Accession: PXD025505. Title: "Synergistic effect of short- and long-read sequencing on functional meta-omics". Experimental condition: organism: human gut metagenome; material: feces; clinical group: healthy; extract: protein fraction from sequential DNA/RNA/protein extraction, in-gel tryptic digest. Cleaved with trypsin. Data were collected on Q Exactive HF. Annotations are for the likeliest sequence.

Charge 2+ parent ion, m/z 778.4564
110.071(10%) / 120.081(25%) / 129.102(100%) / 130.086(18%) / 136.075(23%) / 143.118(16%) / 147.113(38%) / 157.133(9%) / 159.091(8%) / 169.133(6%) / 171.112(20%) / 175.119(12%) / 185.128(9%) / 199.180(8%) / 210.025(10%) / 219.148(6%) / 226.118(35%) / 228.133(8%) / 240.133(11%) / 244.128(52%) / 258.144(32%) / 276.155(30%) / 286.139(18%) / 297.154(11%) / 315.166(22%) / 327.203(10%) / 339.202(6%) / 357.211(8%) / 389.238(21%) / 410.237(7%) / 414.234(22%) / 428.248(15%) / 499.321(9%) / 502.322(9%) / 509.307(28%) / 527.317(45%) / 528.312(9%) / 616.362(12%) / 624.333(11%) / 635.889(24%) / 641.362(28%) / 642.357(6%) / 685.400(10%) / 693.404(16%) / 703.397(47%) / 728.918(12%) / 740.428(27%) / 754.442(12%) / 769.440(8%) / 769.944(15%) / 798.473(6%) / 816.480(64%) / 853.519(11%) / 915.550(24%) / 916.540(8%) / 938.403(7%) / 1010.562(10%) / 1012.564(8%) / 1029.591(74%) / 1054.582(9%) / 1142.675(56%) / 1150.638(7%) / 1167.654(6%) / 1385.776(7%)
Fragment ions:
ion	m/z
y1-H2O	129.102
y1-NH3	130.086
a2	143.118
y1	147.113
b2	171.112
internal LN	228.133
internal DK	244.128
a3	258.144
y2	276.155
b3	286.139
internal ADK	315.166
internal LNV	327.203
internal DKL	357.211
y3	389.238
b4	414.234
internal ADKL	428.248
a5	499.321
y4	502.322
b5-H2O	509.307
b5	527.317
y5	616.362
b6-NH3	624.333
y11²⁺	635.889
b6	641.362
y12²⁺	693.404
y6	703.397
y13²⁺	728.918
b7	740.428
p-NH3²⁺	769.944
y7-H2O	798.473
y7	816.480
b8	853.519
y8	915.550
y9-NH3	1012.564
y9	1029.591
b10	1054.582
y10	1142.675
b11-NH3	1150.638
Top candidate: VADKLNVISNLLEK (prob. 99%)
Modified residues: none | Matched intensity: 78% | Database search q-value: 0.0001 | Measured neutral mass: 1554.898 Da | Order not fixed by the main ion series: none